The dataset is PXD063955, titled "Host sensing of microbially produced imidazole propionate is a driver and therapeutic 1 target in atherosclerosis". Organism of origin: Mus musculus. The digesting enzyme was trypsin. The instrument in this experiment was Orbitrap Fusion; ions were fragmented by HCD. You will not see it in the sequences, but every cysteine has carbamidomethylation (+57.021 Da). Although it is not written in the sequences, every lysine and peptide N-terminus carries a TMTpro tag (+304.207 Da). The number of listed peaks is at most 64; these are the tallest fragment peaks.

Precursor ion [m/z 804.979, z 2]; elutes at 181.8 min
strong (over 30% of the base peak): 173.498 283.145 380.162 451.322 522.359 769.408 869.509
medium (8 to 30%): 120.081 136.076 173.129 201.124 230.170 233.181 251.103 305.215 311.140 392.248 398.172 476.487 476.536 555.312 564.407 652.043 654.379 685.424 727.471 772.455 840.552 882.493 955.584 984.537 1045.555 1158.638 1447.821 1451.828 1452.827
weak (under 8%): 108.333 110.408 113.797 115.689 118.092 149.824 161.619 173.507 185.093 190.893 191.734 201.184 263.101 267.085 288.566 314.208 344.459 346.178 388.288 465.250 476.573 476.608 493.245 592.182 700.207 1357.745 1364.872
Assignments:
- 451.322: y1
- 564.407: y2
- 727.471: y3
- 840.552: y4
- 955.584: y5
- 392.248: b1
- 555.312: b2
- 654.379: b3
- 769.408: b4
- 882.493: b5
- 1045.555: b6
- 1158.638: b7
- 136.076: immonium Y
- 305.215: cleaved tag
Best match: SYVDLYLK, 99%
Elemental formula: C64[13C]14H123N11[15N]4O20
Calculated monoisotopic mass: 1607.9420 Da
Matched intensity: 29%
Cleavages seen: 7 of 7
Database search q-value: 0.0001
Source protein: DNA topoisomerase 2-alpha (Top2a, Q01320)
Species: Mus musculus
Observed mass: 1607.943 Da